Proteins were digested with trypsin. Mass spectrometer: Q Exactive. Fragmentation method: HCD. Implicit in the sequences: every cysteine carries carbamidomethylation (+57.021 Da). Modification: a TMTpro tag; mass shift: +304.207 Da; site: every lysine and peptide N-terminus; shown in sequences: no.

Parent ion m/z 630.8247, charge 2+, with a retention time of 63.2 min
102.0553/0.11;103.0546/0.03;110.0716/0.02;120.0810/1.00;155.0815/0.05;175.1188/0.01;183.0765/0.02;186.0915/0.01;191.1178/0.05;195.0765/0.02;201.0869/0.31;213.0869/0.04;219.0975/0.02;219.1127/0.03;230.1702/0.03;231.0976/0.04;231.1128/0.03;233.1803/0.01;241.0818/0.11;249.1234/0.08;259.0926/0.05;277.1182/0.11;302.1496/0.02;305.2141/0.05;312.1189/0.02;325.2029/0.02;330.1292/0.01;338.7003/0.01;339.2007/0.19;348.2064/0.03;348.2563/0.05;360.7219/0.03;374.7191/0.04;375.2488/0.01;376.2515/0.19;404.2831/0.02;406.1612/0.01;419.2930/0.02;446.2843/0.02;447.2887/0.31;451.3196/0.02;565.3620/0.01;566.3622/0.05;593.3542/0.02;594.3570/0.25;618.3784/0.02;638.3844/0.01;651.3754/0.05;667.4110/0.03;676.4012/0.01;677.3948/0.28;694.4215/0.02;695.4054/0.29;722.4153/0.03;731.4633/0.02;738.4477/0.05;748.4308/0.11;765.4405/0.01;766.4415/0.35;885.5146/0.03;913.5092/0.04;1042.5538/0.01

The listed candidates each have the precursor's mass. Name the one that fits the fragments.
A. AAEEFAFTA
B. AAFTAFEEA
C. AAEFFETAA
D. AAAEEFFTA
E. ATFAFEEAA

Answer: B

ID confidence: very strong
Assignments:
ion	m/z
imm(E)	102.0553
imm(F)	120.0810
int. AF-CO	191.1178
y2-H2O	201.0869
y2	219.0975
int. AF	219.1127
int. EE-CO	231.0976
int. FT-H2O	231.1128
int. EE-H2O	241.0818
int. FT	249.1234
int. EE	259.0926
int. FE	277.1182
cleaved tag	305.2141
y3-H2O	330.1292
a1	348.2563
b1	376.2515
int. FEE	406.1612
a2	419.2930
b2	447.2887
a3	566.3622
b3	594.3570
a4	667.4110
b4-H2O	677.3948
b4	695.4054
a5	738.4477
b5-H2O	748.4308
b5	766.4415
a6	885.5146
b6	913.5092
b7	1042.5538